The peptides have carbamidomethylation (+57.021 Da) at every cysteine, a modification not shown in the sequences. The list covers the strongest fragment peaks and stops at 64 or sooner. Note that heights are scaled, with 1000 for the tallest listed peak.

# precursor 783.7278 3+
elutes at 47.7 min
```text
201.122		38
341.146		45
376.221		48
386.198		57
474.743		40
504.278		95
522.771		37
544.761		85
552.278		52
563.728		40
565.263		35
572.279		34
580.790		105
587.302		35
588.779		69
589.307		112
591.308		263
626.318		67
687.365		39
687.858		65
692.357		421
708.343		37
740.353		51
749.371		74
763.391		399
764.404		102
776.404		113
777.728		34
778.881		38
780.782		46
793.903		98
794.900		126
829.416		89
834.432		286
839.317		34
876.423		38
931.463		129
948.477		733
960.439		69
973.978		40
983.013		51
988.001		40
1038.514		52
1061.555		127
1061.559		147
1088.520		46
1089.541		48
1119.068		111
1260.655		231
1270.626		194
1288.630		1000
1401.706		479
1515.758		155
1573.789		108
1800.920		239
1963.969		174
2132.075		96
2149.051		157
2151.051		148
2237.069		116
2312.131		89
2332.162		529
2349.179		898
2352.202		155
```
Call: LSGQYARPTDAQINAATSQTQK
Confidence: 99%
Molecular formula: C98H161N31O36 | Error: -4.5 ppm | Matched intensity: 74% | Cleavages seen: 14 of 21 | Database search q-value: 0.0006
Marked peaks:
201.122 → b_2
376.221 → y_3
386.198 → b_4
474.743 → y_9++
504.278 → y_4
522.771 → y_10-NH3++
572.279 → b_11-NH3++
580.790 → b_11++
591.308 → y_5
626.318 → internal PTDAQI
692.357 → y_6
749.371 → b_14-H2O++
763.391 → y_7
776.404 → b_7
777.728 → precursor-H2O+++
778.881 → y_15-NH3++
793.903 → b_15++
829.416 → b_16++
834.432 → y_8
931.463 → y_9-NH3
948.477 → y_9
973.978 → y_18-NH3++
1061.559 → y_10
1089.541 → b_10
1260.655 → y_12
1270.626 → b_12-H2O
1288.630 → b_12
1401.706 → b_13
1515.758 → b_14
1573.789 → y_15
1800.920 → y_17
1963.969 → y_18
2132.075 → y_20-NH3
2149.051 → y_20
2349.179 → precursor

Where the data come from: The sample analysed here came from Flavobacterium johnsoniae. The sample: medium: CYE medium. Proteolytic enzyme: trypsin. For these measurements the instrument was timsTOF Pro.